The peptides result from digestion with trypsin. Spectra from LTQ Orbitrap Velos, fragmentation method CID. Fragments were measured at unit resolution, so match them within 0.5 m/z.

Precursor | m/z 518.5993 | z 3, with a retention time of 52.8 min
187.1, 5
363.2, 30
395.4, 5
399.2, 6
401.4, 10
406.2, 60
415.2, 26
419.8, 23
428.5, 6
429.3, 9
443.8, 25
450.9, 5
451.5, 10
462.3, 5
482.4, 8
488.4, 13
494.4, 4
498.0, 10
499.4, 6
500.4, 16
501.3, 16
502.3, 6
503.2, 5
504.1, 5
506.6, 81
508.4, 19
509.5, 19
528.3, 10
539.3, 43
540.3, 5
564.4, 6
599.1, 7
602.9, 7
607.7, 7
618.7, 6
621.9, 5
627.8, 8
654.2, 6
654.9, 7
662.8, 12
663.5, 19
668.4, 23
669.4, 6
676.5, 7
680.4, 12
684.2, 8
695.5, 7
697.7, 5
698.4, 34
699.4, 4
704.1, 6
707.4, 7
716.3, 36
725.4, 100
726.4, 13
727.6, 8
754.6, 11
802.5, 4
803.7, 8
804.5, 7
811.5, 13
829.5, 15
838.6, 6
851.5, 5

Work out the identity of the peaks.
395.4: y3 | 482.4: y4 | 539.3: y5 | 668.4: y6 | 725.4: y7 | 363.2: y7(2+) | 838.6: y8 | 419.8: y8(2+) | 627.8: y12(2+) | 399.2: b3 | 528.3: b4 | 716.3: b6 | 829.5: b7 | 415.2: b7(2+) | 443.8: b8(2+) | 508.4: b9(2+) | 707.4: y7-H2O | 698.4: b6-H2O | 811.5: b7-H2O | 406.2: b7-H2O(2+) | 500.4: a4 | 540.3: y5+i | 669.4: y6+i | 699.4: b6-H2O+i | 726.4: y7+i

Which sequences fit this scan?
IWVESTLGEGSTFK
Estimated confidence: high